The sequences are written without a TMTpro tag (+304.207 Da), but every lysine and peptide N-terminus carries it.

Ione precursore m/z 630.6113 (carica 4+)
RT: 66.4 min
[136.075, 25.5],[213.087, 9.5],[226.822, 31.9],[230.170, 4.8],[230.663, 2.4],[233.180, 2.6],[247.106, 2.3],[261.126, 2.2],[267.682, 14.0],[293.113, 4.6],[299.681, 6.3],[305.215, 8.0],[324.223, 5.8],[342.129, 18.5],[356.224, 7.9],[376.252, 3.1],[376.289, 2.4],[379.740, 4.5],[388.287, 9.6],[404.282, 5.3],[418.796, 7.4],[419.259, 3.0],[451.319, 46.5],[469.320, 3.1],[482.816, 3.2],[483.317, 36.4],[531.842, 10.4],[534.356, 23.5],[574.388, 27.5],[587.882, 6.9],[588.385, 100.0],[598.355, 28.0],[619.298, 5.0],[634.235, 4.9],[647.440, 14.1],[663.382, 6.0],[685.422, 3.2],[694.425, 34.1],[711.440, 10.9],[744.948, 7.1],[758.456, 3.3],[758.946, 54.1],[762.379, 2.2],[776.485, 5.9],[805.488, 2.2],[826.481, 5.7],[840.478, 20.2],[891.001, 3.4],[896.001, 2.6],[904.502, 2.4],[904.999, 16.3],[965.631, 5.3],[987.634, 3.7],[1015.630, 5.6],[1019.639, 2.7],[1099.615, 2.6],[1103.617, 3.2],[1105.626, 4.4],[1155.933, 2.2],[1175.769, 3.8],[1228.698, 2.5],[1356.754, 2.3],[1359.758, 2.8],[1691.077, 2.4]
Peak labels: {"y1 +K": 451.319, "y2 +M[+15.9949]": 598.355, "y2++": 299.681, "y3 +L": 711.440, "y3++": 356.224, "y4 +E": 840.478, "b1 +V": 404.282, "b2++ +K": 418.796, "b3 +E": 965.631, "b3++": 483.317, "b4++ +P": 531.842, "b5 +L": 1175.769, "b5++": 588.385, "b7++ +PD": 694.425, "b8++ +E": 758.946, "b10++ +YE": 904.999, "y2-CH4SO": 534.356, "y2-CH4SO++": 267.682, "y3-CH4SO": 647.440, "y3-CH4SO++": 324.223, "y4-CH4SO": 776.485, "b7-H2O++": 685.422, "b10-H2O++": 896.001, "a1": 376.289, "int PD": 213.087, "int LM[+15.9949]": 261.126, "int EY": 293.113, "int PDE": 342.129, "int PDEYE": 634.235, "immonium Y": 136.075, "tag ion": 305.215}
Call: VKEPLPDEYELM[+15.9949]K
Confidence: 0.99
PTMs: oxidation on M12 | Error: -0.5 ppm | Bond coverage: 11 of 12 | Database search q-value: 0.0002 | Protein: Alanine dehydrogenase (alaDH, Q6MKC3) | Organism: Bdellovibrio bacteriovorus | Measured neutral mass: 2518.416 Da

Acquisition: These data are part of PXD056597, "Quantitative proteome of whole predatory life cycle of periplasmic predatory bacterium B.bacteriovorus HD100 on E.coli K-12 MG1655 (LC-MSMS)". The sample was obtained from Bdellovibrio bacteriovorus HD100. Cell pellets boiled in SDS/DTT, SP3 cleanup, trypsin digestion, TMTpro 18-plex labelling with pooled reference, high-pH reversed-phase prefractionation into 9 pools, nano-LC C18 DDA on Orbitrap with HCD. Experimental condition: strain: HD100 and K-12 MG1655; material: cell pellet; genotype: wild type; medium: Ca/HEPES buffer. Proteolysis was carried out with trypsin. Instrument = Orbitrap Fusion Lumos.